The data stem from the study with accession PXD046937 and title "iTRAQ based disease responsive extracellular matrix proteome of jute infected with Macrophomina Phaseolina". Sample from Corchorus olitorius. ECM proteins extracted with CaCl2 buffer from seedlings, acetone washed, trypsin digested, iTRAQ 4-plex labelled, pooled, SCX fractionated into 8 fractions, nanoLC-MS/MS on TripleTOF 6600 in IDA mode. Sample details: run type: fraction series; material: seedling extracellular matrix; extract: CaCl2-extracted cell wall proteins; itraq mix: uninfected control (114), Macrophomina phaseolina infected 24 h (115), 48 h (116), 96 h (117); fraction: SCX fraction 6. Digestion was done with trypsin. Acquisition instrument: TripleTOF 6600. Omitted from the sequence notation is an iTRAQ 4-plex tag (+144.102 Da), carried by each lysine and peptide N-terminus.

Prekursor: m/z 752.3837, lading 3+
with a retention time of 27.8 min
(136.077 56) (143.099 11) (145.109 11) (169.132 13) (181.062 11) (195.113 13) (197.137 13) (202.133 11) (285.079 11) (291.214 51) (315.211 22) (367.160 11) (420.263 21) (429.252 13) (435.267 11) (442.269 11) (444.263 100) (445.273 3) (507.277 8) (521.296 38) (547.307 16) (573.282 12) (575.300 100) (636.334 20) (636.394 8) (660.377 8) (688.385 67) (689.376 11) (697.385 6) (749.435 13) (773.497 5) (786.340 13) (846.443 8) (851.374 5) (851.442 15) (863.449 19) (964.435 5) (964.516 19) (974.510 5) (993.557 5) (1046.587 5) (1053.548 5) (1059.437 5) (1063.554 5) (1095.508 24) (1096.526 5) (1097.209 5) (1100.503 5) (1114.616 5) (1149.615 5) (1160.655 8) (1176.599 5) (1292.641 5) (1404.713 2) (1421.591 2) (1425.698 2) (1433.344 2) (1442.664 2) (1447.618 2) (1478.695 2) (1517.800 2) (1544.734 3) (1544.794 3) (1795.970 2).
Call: GIEMIYEDPVTNIDTEK
How sure: very high, 99%
Not ruled out: none found
PTMs: only the fixed ones; Elemental formula: C93[13C]6H159N21[15N]2O34S; Mass error: +0.5 ppm; Intensity explained: 70%; Cleavages seen: 15 of 16; Protein match: monodehydroascorbate reductase (NADH) (COLO4_08367, A0A1R3KGC0); Protein positions: 137-153; Species: Corchorus olitorius; Order not fixed by the main ion series: E7-D8
Marked peaks: y1 +K (291.21) | y2 +E (420.26) | y3 +T (521.30) | y4 +D (636.33) | y5 +I (749.44) | y6 +N (863.45) | y7 +T (964.52) | y8 +V (1063.55) | y9 +P (1160.66) | y11 +ED (1404.71) | b1 +G (202.13) | b2 +I (315.21) | b3 +E (444.26) | b4 +M (575.30) | b5 +I (688.39) | b6 +Y (851.44) | b8 +ED (1095.51) | y6-NH3 (846.44) | y8-NH3 (1046.59) | a4 (547.31) | Y immonium (136.08) | whole tag (145.11) | b3 iso1 (445.27) | b8 iso1 (1096.53)